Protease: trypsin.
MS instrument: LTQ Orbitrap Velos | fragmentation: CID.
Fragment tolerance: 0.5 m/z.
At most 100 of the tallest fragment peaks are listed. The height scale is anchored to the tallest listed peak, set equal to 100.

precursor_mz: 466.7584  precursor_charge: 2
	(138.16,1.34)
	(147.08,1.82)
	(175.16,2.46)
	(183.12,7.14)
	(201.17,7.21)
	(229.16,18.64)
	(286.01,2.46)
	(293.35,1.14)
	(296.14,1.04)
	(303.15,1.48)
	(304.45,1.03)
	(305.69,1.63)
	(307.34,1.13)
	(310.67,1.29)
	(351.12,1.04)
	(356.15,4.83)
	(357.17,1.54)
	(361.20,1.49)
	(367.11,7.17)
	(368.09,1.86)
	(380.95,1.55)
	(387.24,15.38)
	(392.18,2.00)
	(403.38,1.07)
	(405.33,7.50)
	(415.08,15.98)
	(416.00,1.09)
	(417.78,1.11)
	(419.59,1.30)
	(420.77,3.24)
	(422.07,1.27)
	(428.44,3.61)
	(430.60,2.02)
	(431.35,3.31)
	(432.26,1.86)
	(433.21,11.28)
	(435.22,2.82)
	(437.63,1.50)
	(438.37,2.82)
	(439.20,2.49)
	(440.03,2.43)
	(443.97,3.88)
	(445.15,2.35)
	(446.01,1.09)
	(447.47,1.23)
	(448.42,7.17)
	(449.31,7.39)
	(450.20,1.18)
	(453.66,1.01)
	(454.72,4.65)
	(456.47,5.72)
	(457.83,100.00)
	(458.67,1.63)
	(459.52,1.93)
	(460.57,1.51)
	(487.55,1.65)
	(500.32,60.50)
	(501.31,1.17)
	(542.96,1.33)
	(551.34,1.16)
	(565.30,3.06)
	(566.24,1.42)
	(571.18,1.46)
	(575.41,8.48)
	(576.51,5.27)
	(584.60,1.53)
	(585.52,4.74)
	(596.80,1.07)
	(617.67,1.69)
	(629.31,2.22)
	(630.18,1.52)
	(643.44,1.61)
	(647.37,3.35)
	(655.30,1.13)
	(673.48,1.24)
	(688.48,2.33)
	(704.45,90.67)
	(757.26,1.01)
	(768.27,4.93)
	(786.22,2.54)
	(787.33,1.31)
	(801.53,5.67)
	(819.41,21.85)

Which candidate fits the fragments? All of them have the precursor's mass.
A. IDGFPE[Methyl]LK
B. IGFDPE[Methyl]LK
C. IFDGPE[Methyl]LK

IDGFPE[Methyl]LK, listed as A.

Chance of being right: 90%
Annotation:
  500.32 y4+
  647.37 y5+
  704.45 y6+
  819.41 y7+
  229.16 b2+
  286.01 b3+
  433.21 b4+
  629.31 y5-H2O+
  415.08 b4-H2O+
  201.17 a2+
  457.83 p-H2O++
  416.00 b4-H2O+ isotope
  501.31 y4+ isotope